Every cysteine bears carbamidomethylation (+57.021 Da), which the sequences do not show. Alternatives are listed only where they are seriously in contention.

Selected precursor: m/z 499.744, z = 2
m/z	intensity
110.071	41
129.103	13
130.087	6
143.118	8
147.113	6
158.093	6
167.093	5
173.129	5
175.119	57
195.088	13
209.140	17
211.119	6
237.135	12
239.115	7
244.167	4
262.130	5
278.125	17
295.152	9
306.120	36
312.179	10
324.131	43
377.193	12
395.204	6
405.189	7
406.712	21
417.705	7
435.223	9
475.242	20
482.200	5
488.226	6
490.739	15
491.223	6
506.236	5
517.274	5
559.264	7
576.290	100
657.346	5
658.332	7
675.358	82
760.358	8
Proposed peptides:
1. EGHVTYHR (99%)
Mods: none
Theoretical neutral mass: 997.4730 Da
Bond coverage: 7 of 7
Organism: Homo sapiens
Neutral mass: 997.473 Da
Fragment ions:
110.07 → H immonium
158.09 → y1-NH3
167.09 → int GH-CO
175.12 → y1
195.09 → int GH
209.14 → int HV-CO
237.14 → int HV
295.15 → y2-NH3
306.12 → b3-H2O
312.18 → y2
324.13 → b3
395.20 → int GHVT
405.19 → b4-H2O
406.71 → y6++
435.22 → y7++
475.24 → y3
490.74 → parent-H2O++
506.24 → b5-H2O
559.26 → y4-NH3
576.29 → y4
657.35 → y5-H2O
658.33 → y5-NH3
675.36 → y5

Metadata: The sample material stems from Homo sapiens. Sample conditions: clinical group: histologically normal; time: adult; material: retina; extract: SDS-PAGE gel protein fractionation; method: gel fractionation, LTQ Orbitrap Elite; fraction: 11. The sample was digested using trypsin. Fragmentation was carried out by HCD.